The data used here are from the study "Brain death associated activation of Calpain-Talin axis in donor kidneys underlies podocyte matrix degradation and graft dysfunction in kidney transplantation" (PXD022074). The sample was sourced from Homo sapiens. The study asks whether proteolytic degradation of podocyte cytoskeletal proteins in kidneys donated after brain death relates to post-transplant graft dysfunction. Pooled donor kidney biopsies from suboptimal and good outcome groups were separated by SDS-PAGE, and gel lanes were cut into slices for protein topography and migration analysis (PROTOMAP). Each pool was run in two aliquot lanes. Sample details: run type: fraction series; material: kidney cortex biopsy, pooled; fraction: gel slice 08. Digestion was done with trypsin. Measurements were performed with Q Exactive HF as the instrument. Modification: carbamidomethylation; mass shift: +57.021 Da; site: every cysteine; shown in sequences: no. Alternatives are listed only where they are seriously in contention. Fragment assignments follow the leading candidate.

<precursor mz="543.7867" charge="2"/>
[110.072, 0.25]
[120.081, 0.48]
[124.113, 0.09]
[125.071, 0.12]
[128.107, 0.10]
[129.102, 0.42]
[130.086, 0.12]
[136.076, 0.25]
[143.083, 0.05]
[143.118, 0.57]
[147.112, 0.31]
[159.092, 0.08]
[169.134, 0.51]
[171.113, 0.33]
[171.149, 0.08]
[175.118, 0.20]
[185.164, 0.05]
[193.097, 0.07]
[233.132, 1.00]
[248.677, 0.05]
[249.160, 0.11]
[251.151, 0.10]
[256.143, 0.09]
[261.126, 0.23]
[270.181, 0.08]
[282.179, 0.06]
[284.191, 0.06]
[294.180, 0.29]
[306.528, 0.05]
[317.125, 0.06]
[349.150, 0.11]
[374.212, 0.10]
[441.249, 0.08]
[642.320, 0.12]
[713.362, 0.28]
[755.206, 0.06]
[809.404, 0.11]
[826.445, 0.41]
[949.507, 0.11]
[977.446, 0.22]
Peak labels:
  147.112 y1 +K
  294.180 y2 +F
  441.249 y3 +F
  642.320 y5 +SN
  713.362 y6 +A
  826.445 y7 +L
  261.126 b2 +M(+15.99)I
  374.212 b3 +L
  129.102 y1-18
  130.086 y1-17
  233.132 a2
  349.150 internal-SNF
  120.081 F immonium
Putative peptide: M(+15.99)ILASNFFK
Confidence: 0.99
Chemical formula: C51H79N11O13S | Calculated mass: 1085.5580 Da | Explained intensity: 50% | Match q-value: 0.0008 | Protein: Cytosolic 10-formyltetrahydrofolate dehydrogenase (ALDH1L1, O75891) | Position in protein: 299-307 | Protein's organism: Homo sapiens | Order not fixed by the main ion series: M1-I2, S5-N6